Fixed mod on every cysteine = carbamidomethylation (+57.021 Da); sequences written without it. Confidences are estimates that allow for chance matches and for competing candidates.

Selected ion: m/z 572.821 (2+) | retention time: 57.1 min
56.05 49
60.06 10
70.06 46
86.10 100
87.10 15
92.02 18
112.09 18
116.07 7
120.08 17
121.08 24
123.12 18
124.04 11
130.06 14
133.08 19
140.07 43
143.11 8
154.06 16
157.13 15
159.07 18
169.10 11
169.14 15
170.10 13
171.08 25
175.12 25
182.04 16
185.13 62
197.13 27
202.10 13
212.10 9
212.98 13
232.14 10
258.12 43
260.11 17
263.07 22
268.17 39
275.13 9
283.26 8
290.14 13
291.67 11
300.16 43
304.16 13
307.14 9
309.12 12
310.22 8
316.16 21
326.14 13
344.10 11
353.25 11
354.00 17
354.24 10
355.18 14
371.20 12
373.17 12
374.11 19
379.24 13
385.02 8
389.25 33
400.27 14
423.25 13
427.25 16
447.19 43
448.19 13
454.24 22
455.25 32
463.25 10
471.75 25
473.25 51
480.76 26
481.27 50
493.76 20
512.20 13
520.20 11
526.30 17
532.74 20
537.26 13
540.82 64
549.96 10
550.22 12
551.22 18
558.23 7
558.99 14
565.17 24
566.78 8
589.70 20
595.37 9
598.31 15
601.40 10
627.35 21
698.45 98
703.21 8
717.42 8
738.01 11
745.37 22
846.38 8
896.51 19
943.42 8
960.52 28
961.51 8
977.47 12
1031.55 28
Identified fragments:
70.06 → imm. P
86.10 → imm. L/I
87.10 → imm. L/I M+1
112.09 → imm. R-NH3
157.13 → a2+
175.12 → y1+
185.13 → b2+
300.16 → b3+
389.25 → y3+
423.25 → y7++
447.19 → b4+
471.75 → y8-H2O++
480.76 → y8++
601.40 → y5+
698.45 → y6+
960.52 → y8+
1031.55 → y9+
Candidates, best first: {"LADM[+15.9949]PVLTIR": "very high, 99%"}
Elemental formula: C50H89N13O15S
Theoretical neutral mass: 1143.6322 Da
Share of listed intensity explained: 31%
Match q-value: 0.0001
Taxon: Haloferax mediterranei
Precursor neutral mass: 1143.627 Da

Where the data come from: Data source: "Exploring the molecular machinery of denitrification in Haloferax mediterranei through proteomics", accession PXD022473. The specimen is from Haloferax mediterranei ATCC 33500. The sample: strain: R-4 (ATCC 33500); material: membrane fraction (detergent micelles); genotype: wild type; treatment: anaerobic with 50 mM nitrate (denitrifying); time: 6 days anaerobic incubation; medium: 20% salt water with 0.5% yeast extract; extract: Triton X-100 solubilised membrane proteins; method: reversed-phase peptide LC, positive ESI QTOF, Auto MS/MS. Digestion of the proteins employed trypsin. Ions fragmented via CID.